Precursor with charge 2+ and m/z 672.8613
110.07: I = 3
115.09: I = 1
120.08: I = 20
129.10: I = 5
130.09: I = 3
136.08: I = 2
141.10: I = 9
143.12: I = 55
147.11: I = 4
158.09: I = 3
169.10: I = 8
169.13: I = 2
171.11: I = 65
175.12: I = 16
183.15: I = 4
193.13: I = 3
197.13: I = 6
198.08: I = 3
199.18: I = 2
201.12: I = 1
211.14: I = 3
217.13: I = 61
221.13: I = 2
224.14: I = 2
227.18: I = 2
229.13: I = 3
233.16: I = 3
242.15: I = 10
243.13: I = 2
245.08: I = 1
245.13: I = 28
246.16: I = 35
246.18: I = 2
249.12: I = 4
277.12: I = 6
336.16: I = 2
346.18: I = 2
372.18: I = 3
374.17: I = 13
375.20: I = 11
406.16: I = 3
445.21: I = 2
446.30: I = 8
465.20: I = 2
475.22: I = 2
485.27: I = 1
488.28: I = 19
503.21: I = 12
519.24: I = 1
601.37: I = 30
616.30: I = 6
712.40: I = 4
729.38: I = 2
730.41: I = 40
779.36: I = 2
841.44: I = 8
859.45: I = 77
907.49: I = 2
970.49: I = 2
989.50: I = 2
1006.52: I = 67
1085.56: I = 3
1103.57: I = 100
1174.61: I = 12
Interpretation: GLAPFEELLEAR
How sure: high, 99%
Not ruled out: none
Mods: none
Mass error: -0.3 ppm
Explained intensity: 91%
Backbone bonds with an ion: 10 of 11
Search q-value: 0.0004
Precursor neutral mass: 1343.708 Da
What each peak is:
  120.08 immonium F
  141.10 internal-AP-CO
  143.12 a2
  158.09 y1-NH3
  169.10 internal-AP
  171.11 b2
  175.12 y1
  199.18 internal-LL-CO
  217.13 internal-PF-CO
  224.14 b3-H2O
  227.18 internal-LL
  229.13 y2-NH3
  242.15 b3
  243.13 internal-EL
  245.13 internal-PF
  246.16 y2
  249.12 internal-FE-CO
  277.12 internal-FE
  372.18 internal-EEL
  374.17 internal-PFE
  375.20 y3
  406.16 internal-FEE
  445.21 internal-APFE
  488.28 y4
  503.21 internal-PFEE
  519.24 internal-FEEL
  601.37 y5
  616.30 internal-PFEEL
  712.40 y6-H2O
  729.38 internal-PFEELL
  730.41 y6
  841.44 y7-H2O
  859.45 y7
  989.50 y8-NH3
  1006.52 y8
  1085.56 y9-H2O
  1103.57 y9
  1174.61 y10

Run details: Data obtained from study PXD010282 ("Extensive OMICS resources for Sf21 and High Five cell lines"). The study's record names Spodoptera frugiperda and Trichoplusia ni. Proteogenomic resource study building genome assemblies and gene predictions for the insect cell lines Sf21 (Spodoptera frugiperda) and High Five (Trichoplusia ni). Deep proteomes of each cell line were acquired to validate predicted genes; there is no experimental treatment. Conditions of this sample: strain: Sf21; material: cells; extract: tryptic peptides, high pH reversed-phase prefractionated; method: MaxQuant Andromeda peak list, HCD FTMS. The peptides come from proteins digested with trypsin. The software merged each recognised isotope cluster into one peak at charge 1.